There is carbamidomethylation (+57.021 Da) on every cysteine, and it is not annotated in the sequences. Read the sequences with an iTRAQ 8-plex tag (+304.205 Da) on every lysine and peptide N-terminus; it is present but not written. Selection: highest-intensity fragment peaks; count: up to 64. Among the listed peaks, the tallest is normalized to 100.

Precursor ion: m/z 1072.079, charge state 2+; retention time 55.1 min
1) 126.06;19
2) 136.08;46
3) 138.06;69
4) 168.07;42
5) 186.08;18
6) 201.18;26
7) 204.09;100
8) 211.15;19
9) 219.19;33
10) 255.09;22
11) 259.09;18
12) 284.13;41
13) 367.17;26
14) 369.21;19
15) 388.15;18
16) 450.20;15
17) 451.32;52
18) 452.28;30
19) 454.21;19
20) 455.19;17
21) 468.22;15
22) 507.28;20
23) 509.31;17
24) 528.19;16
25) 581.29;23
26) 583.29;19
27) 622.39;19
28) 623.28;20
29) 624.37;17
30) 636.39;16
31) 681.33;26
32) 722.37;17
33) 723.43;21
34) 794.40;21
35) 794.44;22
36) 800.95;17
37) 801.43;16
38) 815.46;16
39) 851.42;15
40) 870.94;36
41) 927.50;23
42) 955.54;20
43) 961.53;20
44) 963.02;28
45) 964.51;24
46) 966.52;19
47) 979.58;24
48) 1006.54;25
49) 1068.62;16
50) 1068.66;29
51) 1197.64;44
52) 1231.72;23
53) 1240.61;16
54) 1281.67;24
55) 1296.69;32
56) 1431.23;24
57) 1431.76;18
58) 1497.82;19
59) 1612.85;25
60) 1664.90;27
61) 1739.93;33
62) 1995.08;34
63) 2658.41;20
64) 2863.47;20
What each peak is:
452.28: b1 +F
509.31: b2 +G
622.39: b3 +L
1068.66: b7
1231.72: b8 +Y
1497.82: b10 +HE
1612.85: b11 +D
927.50: b13(2+) +QL
963.02: b14(2+) +A
1006.54: b15(2+) +S
136.08: imm Y
Best hit: FGLGLYLYHEDQLASI, probability 99%
Modifications: only the fixed ones
Calculated mass: 2142.1304 Da
Matched intensity: 17%
Bonds covered: 10 of 15
Measured neutral mass: 2142.143 Da

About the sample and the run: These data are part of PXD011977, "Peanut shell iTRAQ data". The material is from Arachis hypogaea. Experimental condition: run type: fraction series; material: shell; extract: high-pH reversed-phase peptide fraction; itraq channels: mixed treatment conditions. Digestion enzyme: trypsin. Source instrument: TripleTOF 5600.